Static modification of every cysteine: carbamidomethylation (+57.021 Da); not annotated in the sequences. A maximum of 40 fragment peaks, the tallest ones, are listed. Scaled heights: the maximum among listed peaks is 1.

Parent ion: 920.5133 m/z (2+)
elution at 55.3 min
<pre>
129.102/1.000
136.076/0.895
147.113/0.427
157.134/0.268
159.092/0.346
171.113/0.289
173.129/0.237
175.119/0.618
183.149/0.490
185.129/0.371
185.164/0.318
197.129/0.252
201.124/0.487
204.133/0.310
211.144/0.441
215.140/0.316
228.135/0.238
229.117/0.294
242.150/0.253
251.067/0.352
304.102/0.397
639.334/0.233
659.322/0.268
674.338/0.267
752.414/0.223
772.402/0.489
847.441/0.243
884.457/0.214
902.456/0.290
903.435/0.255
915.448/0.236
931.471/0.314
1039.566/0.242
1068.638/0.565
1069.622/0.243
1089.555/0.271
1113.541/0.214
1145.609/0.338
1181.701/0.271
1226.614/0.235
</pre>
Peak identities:
ion	m/z
y1	147.113
y2	204.133
y10	1068.638
y11	1181.701
b6	659.322
b7	772.402
b10	1113.541
b11	1226.614
y1-H2O	129.102
W immonium	159.092
Plausible peptides:
- KSDAAWLPDELLALIGK | highly likely, 90%
Mods: none
Calculated mass: 1839.0142 Da
Error: -1.2 ppm
Explained intensity: 29%
Backbone bonds with an ion: 6 of 16
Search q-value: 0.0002

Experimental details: Sampled organism(s): Pocillopora acuta. Conditions of this sample: material: whole larvae (pool of 10); time: stage 4 settler. Proteins were digested with trypsin. Acquired on Q Exactive HF with HCD.